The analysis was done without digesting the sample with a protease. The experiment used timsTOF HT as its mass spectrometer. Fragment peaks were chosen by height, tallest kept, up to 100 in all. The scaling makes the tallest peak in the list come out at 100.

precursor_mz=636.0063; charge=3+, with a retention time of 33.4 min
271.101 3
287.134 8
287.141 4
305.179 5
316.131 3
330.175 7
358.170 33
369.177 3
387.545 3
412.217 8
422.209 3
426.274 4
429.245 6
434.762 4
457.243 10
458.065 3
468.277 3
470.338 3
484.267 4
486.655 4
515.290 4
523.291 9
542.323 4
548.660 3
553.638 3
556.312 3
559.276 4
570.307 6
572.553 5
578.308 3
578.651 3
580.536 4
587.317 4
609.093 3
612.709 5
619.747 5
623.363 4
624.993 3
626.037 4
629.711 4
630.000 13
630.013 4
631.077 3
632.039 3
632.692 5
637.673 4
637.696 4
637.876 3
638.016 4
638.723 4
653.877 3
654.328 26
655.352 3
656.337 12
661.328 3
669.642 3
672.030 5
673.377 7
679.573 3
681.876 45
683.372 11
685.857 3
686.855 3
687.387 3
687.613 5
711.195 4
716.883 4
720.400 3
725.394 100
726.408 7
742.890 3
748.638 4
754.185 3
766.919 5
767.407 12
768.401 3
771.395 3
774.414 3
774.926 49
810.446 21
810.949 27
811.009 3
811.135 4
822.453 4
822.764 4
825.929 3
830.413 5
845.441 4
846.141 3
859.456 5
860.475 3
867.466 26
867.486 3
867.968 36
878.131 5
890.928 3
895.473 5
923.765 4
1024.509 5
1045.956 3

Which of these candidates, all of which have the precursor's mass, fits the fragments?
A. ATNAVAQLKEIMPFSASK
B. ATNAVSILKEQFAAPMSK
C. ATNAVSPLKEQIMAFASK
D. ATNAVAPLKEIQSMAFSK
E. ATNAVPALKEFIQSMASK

Choose C, ATNAVSPLKEQIMAFASK. The number of matched b and y ions is 9 for A, 9 for B, 15 for C, 7 for D and 8 for E.

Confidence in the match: 99%
Marked peaks:
287.134: b3
305.179: y3
330.175: a4
358.170: b4
426.274: internal SPLK
429.245: a5
457.243: b5
523.291: y5
570.307: b11^2
578.651: y16^3
630.000: p-18^3
654.328: y6
681.876: y12^2
683.372: b13-18^2
716.883: y13-17^2
725.394: y13^2
767.407: y7
774.926: y14^2
810.446: y15^2
810.949: y15^2 isotope
867.466: y16^2
867.968: y16^2 isotope
895.473: y8
1024.509: y9